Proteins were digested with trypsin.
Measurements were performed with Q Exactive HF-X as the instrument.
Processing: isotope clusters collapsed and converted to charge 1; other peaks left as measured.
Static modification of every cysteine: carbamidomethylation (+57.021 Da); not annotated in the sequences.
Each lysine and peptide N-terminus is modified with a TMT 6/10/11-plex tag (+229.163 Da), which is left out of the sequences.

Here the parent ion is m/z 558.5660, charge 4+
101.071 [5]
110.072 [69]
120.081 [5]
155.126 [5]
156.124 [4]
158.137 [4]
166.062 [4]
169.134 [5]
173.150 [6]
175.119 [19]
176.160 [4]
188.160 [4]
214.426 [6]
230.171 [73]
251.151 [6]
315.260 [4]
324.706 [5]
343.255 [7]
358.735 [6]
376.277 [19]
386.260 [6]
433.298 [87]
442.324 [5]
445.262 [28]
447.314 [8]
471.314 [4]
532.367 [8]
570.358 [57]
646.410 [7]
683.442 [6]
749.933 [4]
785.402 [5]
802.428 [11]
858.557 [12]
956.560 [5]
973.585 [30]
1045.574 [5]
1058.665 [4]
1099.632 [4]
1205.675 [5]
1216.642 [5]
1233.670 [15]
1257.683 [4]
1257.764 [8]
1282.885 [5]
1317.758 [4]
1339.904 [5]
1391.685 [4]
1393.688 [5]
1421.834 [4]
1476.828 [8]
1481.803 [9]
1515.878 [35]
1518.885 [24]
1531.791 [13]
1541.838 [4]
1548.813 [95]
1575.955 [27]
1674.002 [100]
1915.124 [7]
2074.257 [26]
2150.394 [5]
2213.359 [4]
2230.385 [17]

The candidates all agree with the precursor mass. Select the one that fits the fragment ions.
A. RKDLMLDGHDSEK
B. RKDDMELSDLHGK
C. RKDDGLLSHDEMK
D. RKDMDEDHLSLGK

It is B, RKDDMELSDLHGK. Matched b and y ions by option: 2 for A, 8 for B, 3 for C and 4 for D.

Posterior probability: 0.99
Identified fragments:
110.07  Imm-H
230.17  intact tag
251.15  int(LH)
376.28  y(1)
433.30  y(2)
570.36  y(3)
683.44  y(4)
858.56  b(3)
956.56  b(4)-NH3
973.59  b(4)
1205.68  a(6)
1216.64  b(6)-NH3
1233.67  b(6)
1531.79  b(9)-NH3
1548.81  b(9)